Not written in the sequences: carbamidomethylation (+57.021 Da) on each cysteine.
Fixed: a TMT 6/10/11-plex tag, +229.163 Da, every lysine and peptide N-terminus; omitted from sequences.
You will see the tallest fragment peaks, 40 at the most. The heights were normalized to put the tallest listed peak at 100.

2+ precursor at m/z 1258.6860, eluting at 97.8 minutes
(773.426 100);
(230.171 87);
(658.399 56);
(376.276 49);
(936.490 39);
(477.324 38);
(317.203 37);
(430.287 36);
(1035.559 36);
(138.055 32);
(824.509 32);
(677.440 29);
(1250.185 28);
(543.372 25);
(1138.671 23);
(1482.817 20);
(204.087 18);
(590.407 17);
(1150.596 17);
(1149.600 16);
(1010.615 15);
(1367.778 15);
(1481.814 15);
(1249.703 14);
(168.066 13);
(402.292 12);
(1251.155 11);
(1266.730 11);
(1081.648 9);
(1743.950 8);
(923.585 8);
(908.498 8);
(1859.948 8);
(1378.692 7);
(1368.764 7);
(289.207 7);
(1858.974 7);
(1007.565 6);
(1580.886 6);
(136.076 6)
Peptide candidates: {"SLLDDYVNTQGASVFSLTK": "confident"}
Mods: only the fixed ones; Intensity explained: 88%; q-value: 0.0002; Precursor neutral mass: 2515.357 Da
Peak identities:
(773.426 100) (b5);
(230.171 87) (tag ion);
(658.399 56) (b4);
(376.276 49) (y1);
(936.490 39) (b6);
(477.324 38) (y2);
(317.203 37) (b1);
(430.287 36) (b2);
(1035.559 36) (b7);
(138.055 32) (unknown);
(824.509 32) (y5);
(677.440 29) (y4);
(1250.185 28) (precursor-NH3++);
(543.372 25) (b3);
(1138.671 23) (y9);
(1482.817 20) (y12 M+1);
(204.087 18) (unknown);
(590.407 17) (y3);
(1150.596 17) (b8 M+1);
(1149.600 16) (b8);
(1010.615 15) (y7);
(1367.778 15) (y11);
(1481.814 15) (y12);
(1249.703 14) (unknown);
(168.066 13) (unknown);
(402.292 12) (a2);
(1251.155 11) (unknown);
(1266.730 11) (y10);
(1081.648 9) (y8);
(1743.950 8) (y14);
(923.585 8) (y6);
(908.498 8) (a6);
(1859.948 8) (unknown);
(1378.692 7) (unknown);
(1368.764 7) (unknown);
(289.207 7) (a1);
(1858.974 7) (y15);
(1007.565 6) (a7);
(1580.886 6) (y13);
(136.076 6) (imm. Y)

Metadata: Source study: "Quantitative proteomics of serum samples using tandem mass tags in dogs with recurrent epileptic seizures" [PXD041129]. organism=Canis lupus. Sample details: material: serum. The digesting enzyme was trypsin. Spectra were acquired on Q Exactive.